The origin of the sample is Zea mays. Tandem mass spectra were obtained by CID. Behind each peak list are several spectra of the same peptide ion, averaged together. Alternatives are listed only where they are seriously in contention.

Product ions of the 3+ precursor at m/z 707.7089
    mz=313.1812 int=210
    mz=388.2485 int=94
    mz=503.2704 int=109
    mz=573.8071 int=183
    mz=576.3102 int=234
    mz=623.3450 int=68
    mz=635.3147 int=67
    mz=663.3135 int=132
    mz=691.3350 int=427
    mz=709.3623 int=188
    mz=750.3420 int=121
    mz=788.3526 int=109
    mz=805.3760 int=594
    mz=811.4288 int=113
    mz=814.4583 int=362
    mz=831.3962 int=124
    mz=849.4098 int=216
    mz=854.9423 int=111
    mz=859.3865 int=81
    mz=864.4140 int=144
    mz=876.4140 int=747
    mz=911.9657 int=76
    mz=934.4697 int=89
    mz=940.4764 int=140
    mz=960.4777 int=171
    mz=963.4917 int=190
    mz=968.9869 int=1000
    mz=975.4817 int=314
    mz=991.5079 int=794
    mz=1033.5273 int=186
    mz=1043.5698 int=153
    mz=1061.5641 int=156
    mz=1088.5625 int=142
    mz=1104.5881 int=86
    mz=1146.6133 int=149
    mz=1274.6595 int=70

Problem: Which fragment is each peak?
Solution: 388.2485 is y4 | 576.3102 is y6 | 691.3350 is y7 | 805.3760 is y8 | 876.4140 is y9 | 975.4817 is y10 | 1088.5625 is y11 | 1274.6595 is y13 | 811.4288 is y16++ | 854.9423 is y17++ | 911.9657 is y18++ | 940.4764 is y19++ | 968.9869 is y20++ | 934.4697 is b10 | 1033.5273 is b11 | 1146.6133 is b12 | 573.8071 is b12++ | 623.3450 is b13++ | 788.3526 is y8-NH3 | 859.3865 is y9-NH3 | 960.4777 is y20-NH3++

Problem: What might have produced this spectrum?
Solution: ALGGNSPIHSVLVANN(deam)GMAAVK
Match probability: 0.99
Close rivals: -